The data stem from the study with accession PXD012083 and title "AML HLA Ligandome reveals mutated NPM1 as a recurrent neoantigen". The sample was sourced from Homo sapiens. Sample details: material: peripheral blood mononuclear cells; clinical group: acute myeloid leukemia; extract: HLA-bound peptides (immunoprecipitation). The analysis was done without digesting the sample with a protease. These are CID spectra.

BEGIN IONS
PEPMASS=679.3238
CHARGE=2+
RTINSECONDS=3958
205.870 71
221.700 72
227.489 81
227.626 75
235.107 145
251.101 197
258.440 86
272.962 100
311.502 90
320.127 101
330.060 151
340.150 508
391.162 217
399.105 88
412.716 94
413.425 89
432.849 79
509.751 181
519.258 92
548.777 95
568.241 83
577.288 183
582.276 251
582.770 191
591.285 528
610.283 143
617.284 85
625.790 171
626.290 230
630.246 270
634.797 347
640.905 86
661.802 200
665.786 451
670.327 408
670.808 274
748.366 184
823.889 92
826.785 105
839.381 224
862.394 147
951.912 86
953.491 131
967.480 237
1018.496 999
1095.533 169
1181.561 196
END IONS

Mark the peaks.
ion	m/z
a_2	235.107
int. YS	251.101
b_3	320.127
y_3	340.150
b_4	391.162
b_10 2+	509.751
b_5	519.258
b_11-H2O 2+	582.276
b_11-NH3 2+	582.770
b_11 2+	591.285
y_6	610.283
b_12-H2O 2+	625.790
b_12-NH3 2+	626.290
b_12 2+	634.797
parent-H2O 2+	670.327
parent-NH3 2+	670.808
b_7	748.366
y_8	839.381
b_8	862.394
y_9	967.480
b_10	1018.496
y_11	1095.533
b_11	1181.561

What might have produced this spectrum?
DFGAKTQNGVYSA
Estimated confidence: high